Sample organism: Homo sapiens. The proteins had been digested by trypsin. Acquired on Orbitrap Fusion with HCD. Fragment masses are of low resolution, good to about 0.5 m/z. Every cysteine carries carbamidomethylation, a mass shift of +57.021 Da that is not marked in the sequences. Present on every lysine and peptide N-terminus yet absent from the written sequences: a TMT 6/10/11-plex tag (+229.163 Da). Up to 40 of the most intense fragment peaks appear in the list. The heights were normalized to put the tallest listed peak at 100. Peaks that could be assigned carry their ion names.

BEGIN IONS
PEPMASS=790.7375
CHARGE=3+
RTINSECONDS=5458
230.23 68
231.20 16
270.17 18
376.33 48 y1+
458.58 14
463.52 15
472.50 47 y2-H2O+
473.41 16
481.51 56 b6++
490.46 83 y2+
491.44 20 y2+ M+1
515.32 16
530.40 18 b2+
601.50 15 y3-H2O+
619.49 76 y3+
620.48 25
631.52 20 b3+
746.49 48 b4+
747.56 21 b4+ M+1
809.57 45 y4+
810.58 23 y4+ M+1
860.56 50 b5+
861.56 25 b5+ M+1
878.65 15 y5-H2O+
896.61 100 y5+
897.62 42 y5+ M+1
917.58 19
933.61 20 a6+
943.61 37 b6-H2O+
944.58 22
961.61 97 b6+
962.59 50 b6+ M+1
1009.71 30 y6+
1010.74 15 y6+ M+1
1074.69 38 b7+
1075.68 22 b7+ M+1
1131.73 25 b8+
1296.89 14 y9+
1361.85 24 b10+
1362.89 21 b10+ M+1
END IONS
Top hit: WNTDNTLGTEISW[Trp->Kynurenin]ENK
Certainty: 0.90
Lower-ranked matches: nothing close
Monoisotopic mass: 2369.1905 Da; Error: +0.1 ppm; Intensity explained: 83%; Protein: Non-selective voltage-gated ion channel VDAC3 (VDAC3, Q9Y277); Protein positions: 75-90; Organism: Homo sapiens; Neutral mass: 2369.191 Da; Order not fixed by the main ion series: W1-N2, T9-E10